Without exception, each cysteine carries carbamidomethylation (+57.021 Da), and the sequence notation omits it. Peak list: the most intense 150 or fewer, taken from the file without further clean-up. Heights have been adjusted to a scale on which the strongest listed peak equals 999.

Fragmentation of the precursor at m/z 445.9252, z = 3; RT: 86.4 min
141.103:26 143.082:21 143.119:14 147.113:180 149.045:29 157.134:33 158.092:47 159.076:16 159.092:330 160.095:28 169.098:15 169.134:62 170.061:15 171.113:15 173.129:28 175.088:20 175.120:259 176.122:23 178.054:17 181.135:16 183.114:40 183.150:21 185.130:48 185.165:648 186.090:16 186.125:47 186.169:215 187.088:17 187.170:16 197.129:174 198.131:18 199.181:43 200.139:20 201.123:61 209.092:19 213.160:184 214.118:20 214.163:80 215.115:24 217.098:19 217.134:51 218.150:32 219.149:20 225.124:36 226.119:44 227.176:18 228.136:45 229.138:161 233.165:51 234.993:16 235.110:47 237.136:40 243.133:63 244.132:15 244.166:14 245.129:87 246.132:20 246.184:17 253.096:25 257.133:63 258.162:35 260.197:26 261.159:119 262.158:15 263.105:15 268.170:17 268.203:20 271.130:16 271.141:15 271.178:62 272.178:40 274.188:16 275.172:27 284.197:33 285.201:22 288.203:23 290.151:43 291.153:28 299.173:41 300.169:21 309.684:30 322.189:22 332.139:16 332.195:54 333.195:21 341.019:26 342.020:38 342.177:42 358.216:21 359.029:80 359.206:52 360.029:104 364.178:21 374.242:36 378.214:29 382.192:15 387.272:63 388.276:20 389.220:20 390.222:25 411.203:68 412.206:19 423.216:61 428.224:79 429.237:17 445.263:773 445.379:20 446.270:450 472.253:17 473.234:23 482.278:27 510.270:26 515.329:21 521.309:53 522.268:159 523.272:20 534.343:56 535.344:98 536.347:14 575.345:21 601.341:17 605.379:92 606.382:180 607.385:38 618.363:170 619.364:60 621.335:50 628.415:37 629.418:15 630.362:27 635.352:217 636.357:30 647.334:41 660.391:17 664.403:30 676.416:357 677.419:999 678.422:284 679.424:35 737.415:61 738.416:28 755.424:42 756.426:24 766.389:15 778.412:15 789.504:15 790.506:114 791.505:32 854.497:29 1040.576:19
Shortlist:
1) VT[Dehydrated]IWVHPFINK, 0.35
2) another sequence or form, 0.65
Neutral mass: 1334.754 Da
Annotated peaks: 147.113 (y1), 159.092 (immonium W), 160.095 (immonium W+i), 183.114 (b2), 244.132 (y2-NH3), 261.159 (y2), 268.203 (a3), 309.684 (y5²⁺), 374.242 (y3), 378.214 (y6²⁺), 482.278 (b4), 521.309 (y4), 601.341 (y5-NH3), 618.363 (y5), 619.364 (y5+i), 755.424 (y6), 756.426 (y6+i), 854.497 (y7), 1040.576 (y8)

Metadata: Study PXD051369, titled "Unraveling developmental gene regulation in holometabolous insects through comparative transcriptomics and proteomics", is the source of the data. In terms of species, the sample is from Bombyx mori. Sample conditions: material: whole animal; time: pupa, day 3 post-pupation; stage: pupa. Digestion protease: trypsin. Acquired on Orbitrap Exploris 480 with HCD.